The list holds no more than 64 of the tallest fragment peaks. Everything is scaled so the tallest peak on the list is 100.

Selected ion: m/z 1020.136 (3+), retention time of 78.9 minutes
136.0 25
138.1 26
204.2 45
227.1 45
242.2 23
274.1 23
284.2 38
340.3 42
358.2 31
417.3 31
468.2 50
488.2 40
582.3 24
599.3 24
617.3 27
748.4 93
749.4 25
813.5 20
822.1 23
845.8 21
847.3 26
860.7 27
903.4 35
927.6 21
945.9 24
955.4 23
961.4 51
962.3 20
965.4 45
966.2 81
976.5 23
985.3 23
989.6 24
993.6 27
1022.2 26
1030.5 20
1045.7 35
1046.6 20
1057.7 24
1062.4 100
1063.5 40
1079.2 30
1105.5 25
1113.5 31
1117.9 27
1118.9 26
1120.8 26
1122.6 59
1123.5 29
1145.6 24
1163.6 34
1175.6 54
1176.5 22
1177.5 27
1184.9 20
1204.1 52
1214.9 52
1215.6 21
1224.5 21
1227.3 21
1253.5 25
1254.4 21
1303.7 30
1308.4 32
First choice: EEVLQYCQEMYPELQITNVMEANQR
Match confidence: firm, 99%
Other candidates: n/a
PTMs: none; Molecular formula: C130H204N34O45S3; Cleavages seen: 13 of 24; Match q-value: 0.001; From protein: Amyloid beta precursor like protein 2 (APLP2, Q06481); Position in protein: 85-109; Protein's organism: Homo sapiens; Precursor neutral mass: 3057.386 Da; Residues the ladder does not order: E1-V3, L4-Q5, Y6-Q8, Y11-L14, N18-V19, N23-R25
Fragment matches: 417.3 (y3), 488.2 (y4), 617.3 (y5), 748.4 (y6), 961.4 (y8), 1062.4 (y9), 1175.6 (y10), 1303.7 (y11), 903.4 (y15 2+), 358.2 (b3), 599.3 (b5), 993.6 (b8), 1122.6 (b9), 1253.5 (b10), 582.3 (b5-NH3), 1105.5 (b9-NH3), 822.1 (y14 2+ or b13 2+), 847.3 (y7 or b7-H2O), 136.0 (immonium Y), 749.4 (y6 iso1), 962.3 (y8 iso1), 1063.5 (y9 iso1), 1123.5 (b9 iso1), 1176.5 (y10 iso1), 1254.4 (b10 iso1)

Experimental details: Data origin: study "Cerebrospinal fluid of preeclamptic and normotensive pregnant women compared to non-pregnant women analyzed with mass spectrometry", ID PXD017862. The analysed material came from Homo sapiens. Sample details: material: cerebrospinal fluid; clinical group: non-pregnant. Proteins were cut into peptides with trypsin. Acquisition: HCD on Orbitrap Fusion Lumos. The fragment scans are low resolution (about ±0.5 m/z).